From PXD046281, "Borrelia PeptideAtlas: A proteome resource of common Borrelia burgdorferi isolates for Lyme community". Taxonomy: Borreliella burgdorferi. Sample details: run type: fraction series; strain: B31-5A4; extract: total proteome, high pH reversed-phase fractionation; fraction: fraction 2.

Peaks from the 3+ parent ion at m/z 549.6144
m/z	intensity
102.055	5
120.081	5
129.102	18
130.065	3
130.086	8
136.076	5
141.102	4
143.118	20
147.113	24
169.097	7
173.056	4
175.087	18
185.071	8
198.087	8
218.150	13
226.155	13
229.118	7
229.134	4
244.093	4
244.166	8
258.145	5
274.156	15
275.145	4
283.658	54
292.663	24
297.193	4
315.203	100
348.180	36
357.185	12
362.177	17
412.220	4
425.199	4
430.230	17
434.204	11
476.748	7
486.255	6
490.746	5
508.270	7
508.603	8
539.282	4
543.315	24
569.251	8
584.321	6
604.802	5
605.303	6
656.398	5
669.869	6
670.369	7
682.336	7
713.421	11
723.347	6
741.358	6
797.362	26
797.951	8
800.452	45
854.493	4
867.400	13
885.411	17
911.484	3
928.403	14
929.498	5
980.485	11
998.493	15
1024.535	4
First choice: (ac)-W(ox)VNM(ox)IESGIIDPAK
Confidence: highly likely
Molecular formula: C73H115N17O24S; Calculated monoisotopic mass: 1645.8022 Da; Error: +11.7 ppm; Matched intensity: 37%; Bonds covered: 9 of 13; Precursor neutral mass: 1645.821 Da; Residues the ladder does not order: W1-I5
Assigned peaks:
m/z 102.055: imm. E
m/z 129.102: y1-H2O
m/z 130.086: y1-NH3
m/z 147.113: y1
m/z 218.150: y2
m/z 258.145: int. SGI
m/z 297.193: y3-H2O
m/z 315.203: y3
m/z 412.220: y4-H2O
m/z 430.230: y4
m/z 543.315: y5
m/z 656.398: y6
m/z 713.421: y7
m/z 800.452: y8
m/z 911.484: y9-H2O
m/z 929.498: y9